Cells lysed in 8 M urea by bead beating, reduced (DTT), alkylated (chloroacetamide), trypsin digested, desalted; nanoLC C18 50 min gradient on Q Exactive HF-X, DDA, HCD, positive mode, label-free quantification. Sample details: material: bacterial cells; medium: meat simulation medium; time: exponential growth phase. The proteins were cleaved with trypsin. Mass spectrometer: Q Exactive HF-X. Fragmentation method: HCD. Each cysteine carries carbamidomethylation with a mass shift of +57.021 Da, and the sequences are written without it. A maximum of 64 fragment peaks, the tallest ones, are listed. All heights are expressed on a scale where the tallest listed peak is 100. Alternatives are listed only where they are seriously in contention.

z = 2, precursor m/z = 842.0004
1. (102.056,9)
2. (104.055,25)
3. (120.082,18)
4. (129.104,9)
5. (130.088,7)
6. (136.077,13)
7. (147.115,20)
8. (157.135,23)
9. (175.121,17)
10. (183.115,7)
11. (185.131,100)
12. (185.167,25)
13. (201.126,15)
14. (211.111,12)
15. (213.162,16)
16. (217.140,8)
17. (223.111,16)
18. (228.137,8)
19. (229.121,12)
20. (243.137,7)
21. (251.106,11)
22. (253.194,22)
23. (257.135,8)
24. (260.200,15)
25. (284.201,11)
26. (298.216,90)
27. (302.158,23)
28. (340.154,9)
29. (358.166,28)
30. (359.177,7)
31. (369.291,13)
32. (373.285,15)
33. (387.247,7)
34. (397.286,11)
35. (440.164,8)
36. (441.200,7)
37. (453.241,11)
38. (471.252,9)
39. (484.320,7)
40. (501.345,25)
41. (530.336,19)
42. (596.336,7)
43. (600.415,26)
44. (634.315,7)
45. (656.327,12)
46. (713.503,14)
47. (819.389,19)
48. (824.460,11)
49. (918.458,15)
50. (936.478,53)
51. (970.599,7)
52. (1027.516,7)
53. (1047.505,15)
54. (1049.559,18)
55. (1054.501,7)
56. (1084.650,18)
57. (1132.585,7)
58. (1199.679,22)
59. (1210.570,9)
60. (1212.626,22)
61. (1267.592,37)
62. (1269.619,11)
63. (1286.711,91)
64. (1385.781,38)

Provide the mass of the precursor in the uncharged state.
1681.986 Da = 2 × (m/z − 1.00728).

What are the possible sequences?
IAIVSDNQEIVQLLK
How sure: almost certain, 99%
Other candidates: none found

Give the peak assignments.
{"147.12": "y1 +K", "260.20": "y2 +L", "373.29": "y3 +L", "501.35": "y4 +Q", "600.42": "y5 +V", "713.50": "y6 +I", "970.60": "y8 +QE", "1084.65": "y9 +N", "1199.68": "y10 +D", "1286.71": "y11 +S", "1385.78": "y12 +V", "185.13": "b2 +IA", "298.22": "b3 +I", "397.29": "b4 +V", "484.32": "b5 +S", "129.10": "y1-H2O", "130.09": "y1-NH3", "157.14": "a2", "369.29": "a4", "185.17": "int. IV-CO", "213.16": "int. IV", "228.14": "int. VQ", "243.14": "int. EI", "284.20": "int. AIV", "102.06": "imm. E"}

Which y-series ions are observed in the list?
y1, y2, y3, y4, y5, y6, y8, y9, y10, y11 and y12.

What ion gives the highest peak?
m/z 185.131 represents b2, namely the first 2 residues (IA), charge 1+.

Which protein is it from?
ABC transporter permease (RAK27_06870, A0AAW9K3U4, Carnobacterium maltaromaticum), residues 51 to 65.